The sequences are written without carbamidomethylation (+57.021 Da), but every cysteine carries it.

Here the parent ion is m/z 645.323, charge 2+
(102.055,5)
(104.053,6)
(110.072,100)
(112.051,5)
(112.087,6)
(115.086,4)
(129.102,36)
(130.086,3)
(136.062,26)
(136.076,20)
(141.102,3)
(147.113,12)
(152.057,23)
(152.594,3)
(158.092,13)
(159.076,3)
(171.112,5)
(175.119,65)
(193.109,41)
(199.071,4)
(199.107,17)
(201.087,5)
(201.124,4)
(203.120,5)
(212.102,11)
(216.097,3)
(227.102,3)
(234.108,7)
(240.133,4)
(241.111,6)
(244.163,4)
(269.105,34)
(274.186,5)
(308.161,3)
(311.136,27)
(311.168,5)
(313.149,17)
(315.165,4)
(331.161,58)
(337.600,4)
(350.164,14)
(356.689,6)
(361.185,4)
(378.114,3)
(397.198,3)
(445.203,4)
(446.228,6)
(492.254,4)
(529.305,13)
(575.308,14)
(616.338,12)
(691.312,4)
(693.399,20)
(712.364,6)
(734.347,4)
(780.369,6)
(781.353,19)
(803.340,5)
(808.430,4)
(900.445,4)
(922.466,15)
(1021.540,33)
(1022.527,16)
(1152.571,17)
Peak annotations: 110.07 is immonium H, 175.12 is y1+, 269.11 is b2+, 1021.54 is y8+, 693.40 is y5+, 136.08 is immonium Y, 1152.57 is y9+, 922.47 is y7+, 350.16 is b3-H2O+, 158.09 is y1-NH3+, 241.11 is a2+, 112.09 is immonium R-NH3, 104.05 is immonium M, 274.19 is y2+, 808.43 is y6+
Peptide candidates:
1) HMVNDKYQVR (confidence 99%)
Modifications: none
From protein: DNA-directed RNA polymerase I subunit RPA2 (acr-2, O74633)
Protein positions: 1053-1062
Protein's organism: Neurospora crassa
Precursor neutral mass: 1288.631 Da
Stretches of unproven order: K6-Q8

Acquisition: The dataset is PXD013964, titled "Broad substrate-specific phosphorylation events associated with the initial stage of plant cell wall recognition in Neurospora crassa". Sample: Neurospora crassa. Recorded for this sample: strain: FGSC 2489; genotype: wild type; medium: Vogel's salts, pre-grown on 2% sucrose; treatment: glucomannodextrins; dose: 2 mM; time: 2 minute. Protein digestion was performed with trypsin. The measurements were made on Q Exactive.